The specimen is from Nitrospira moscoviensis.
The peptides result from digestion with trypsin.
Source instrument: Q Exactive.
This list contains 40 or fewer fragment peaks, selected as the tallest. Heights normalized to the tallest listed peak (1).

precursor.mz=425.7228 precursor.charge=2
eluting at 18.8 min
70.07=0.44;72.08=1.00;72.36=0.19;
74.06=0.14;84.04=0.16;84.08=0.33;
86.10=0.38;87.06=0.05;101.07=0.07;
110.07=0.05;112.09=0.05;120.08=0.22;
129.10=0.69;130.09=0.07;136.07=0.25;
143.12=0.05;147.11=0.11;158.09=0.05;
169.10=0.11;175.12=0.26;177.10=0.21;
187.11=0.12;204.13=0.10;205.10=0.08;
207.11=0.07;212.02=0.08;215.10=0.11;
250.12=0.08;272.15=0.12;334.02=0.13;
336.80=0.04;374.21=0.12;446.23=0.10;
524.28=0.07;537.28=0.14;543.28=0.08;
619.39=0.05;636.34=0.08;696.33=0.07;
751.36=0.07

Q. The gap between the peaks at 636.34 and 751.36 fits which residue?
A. It works out to 115.02, which fits aspartate (D) (residue mass 115.03).

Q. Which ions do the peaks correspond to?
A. y(1) = 175.12, y(3) = 374.21, y(4) = 537.28, y(5) = 636.34, y(6) = 751.36, b(2) = 215.10, y(1)-NH3 = 158.09, a(2) = 187.11, imm. V = 72.08, imm. Q-NH3 = 84.04, imm. Q = 101.07, imm. R-NH3 = 112.09, imm. Y = 136.07

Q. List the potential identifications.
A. VDVYAQR - 99%

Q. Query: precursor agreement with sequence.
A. The error is -4.0 ppm relative to the theoretical m/z of 425.7245.